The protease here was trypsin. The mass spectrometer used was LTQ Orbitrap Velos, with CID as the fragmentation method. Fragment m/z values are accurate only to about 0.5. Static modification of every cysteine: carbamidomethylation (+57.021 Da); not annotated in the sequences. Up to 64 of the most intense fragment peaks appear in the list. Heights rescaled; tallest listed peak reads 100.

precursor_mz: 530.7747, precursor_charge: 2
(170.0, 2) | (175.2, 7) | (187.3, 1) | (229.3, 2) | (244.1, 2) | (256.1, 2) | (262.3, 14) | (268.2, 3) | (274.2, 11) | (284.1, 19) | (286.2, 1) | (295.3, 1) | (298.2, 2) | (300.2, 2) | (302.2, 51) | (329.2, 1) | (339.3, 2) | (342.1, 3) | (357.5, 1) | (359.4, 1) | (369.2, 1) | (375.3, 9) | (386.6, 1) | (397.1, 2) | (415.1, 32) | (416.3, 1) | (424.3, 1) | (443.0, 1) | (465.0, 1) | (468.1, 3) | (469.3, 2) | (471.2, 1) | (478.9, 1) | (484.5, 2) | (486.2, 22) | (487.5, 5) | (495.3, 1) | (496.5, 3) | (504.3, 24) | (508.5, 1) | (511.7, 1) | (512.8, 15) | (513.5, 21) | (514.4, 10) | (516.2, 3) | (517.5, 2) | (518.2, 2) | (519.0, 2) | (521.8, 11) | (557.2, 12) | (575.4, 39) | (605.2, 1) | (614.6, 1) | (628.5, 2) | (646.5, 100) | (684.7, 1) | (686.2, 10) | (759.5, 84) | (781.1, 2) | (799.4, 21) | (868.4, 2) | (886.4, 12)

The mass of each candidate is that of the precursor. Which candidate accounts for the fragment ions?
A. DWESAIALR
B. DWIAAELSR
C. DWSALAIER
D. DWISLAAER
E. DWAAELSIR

B, which is DWIAAELSR.

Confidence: 99%
What each peak is: y(1) at 175.2, y(2) at 262.3, a(2) at 274.2, b(2)-H2O at 284.1, b(2) at 302.2, y(3) at 375.3, b(3) at 415.1, b(3) isotope at 416.3, b(4) at 486.2, y(4) at 504.3, precursor-H2O++ at 521.8, b(5) at 557.2, y(5) at 575.4, y(6)-H2O at 628.5, y(6) at 646.5, b(6) at 686.2, y(7) at 759.5, b(7) at 799.4, b(8)-H2O at 868.4, b(8) at 886.4